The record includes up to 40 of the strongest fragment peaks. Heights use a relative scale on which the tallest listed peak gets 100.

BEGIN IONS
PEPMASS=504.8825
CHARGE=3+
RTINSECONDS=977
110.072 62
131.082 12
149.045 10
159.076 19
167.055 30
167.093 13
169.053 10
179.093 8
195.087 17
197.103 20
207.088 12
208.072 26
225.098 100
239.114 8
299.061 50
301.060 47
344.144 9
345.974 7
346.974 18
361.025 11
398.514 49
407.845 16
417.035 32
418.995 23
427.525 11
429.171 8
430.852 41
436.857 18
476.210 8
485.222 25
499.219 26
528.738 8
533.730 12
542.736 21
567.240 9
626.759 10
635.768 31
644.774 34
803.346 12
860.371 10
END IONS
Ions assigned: 429.171 is y4, 644.774 is y12²⁺, 225.098 is b2, 542.736 is b10²⁺, 567.240 is y11-H2O²⁺, 635.768 is y12-H2O²⁺, 207.088 is b2-H2O, 344.144 is b3-H2O, 533.730 is b10-H2O²⁺, 197.103 is a2, 110.072 is immonium H
Putative peptide: SHHEDRAGHGHSAD
Conf.: weak
Measured neutral mass: 1511.626 Da

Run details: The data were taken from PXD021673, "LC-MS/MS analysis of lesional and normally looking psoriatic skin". Sample origin: Homo sapiens. Punch biopsies homogenised in liquid nitrogen, SDC lysis with TCEP/chloroacetamide, trypsin digestion, SDB-RPS StageTip cleanup; nano-LC on C18 column (55 min gradient), Q Exactive Plus DDA with HCD, label-free MaxQuant quantification. Conditions of this sample: material: healthy skin; clinical group: healthy volunteer. Digestion protease: trypsin. Method used for fragmentation: HCD.